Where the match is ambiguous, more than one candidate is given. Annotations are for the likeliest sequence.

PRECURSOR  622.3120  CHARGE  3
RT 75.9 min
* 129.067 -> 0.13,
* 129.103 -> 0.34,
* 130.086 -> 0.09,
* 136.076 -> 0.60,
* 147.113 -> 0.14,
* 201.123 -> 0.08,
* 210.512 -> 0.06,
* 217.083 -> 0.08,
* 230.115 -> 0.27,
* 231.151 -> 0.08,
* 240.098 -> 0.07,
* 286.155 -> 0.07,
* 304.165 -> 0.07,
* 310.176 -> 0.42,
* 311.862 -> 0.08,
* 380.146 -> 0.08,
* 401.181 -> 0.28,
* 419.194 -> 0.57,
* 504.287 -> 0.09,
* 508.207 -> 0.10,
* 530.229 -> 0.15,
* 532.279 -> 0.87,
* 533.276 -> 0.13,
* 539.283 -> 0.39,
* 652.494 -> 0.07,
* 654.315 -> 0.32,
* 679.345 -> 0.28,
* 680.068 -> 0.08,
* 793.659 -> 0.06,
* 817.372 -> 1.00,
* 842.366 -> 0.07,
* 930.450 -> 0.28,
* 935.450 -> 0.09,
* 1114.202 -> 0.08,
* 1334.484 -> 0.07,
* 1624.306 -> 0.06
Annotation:
- 147.113: y(1)
- 310.176: y(2)
- 539.283: y(4)
- 654.315: y(5)
- 817.372: y(6)
- 930.450: y(7)
- 304.165: b(2)
- 419.194: b(3)
- 532.279: b(4)
- 679.345: b(5)
- 935.450: b(7)
- 129.103: y(1)-H2O
- 130.086: y(1)-NH3
- 286.155: b(2)-H2O
- 401.181: b(3)-H2O
- 217.083: int DT
- 230.115: int TQ
- 380.146: int YDT
- 508.207: int YDTQ
- 533.276: int QQIY
- 136.076: Imm-Y
Interpretation: [Formyl]-FKDIFQQIYDTQYK
Posterior probability: 0.90
Next best: none
PTMs: formylation on the N-terminus; Chemical formula: C88H125N19O26; Share of listed intensity explained: 84%; Bonds covered: 10 of 13; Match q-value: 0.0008; Protein match: Isocitrate dehydrogenase [NADP] (SMACR_06282, A0A8S8ZWI8); Species: Sordaria macrospora; Measured neutral mass: 1863.914 Da

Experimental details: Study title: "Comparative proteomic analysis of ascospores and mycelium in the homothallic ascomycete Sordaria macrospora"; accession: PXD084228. The specimen is from Sordaria macrospora. Protein digestion was performed with trypsin. The mass spectrometer used was Q Exactive HF, with HCD as the fragmentation method.